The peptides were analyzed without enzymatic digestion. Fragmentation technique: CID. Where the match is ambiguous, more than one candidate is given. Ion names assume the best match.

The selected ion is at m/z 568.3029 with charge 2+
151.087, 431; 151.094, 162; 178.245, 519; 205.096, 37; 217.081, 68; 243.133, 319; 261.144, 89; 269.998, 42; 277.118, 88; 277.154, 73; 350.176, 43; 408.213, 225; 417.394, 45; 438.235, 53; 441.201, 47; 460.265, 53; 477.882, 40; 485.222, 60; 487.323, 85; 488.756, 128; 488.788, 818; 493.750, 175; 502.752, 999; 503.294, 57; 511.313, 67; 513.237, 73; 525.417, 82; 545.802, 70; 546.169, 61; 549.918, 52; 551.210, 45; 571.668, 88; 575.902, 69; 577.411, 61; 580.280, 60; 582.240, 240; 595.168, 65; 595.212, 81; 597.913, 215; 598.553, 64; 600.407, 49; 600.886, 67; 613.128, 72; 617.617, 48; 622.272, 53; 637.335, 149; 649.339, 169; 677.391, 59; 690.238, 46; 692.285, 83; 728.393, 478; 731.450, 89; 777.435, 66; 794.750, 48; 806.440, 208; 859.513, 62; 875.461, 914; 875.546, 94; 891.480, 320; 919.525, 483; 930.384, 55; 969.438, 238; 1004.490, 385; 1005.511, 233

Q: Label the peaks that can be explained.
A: 261.144 [y2], 408.213 [y3], 677.391 [y5], 806.440 [y6], 919.525 [y7], 460.265 [y7^2], 217.081 [b2], 728.393 [b6], 875.461 [b7], 438.235 [b7^2], 502.752 [b8^2], 243.133 [y2-18], 441.201 [b4-18], 493.750 [b8-18^2], 277.118 [internal FE]

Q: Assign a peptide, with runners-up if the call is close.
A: SEIERIFEL - firm

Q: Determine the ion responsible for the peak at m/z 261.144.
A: The m/z 261.144 peak is y2, meaning the last 2 residues (EL), charge 1+.

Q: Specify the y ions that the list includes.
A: y2, y3, y5, y6 and y7.

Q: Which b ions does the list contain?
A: b2, b6, b7 and b8.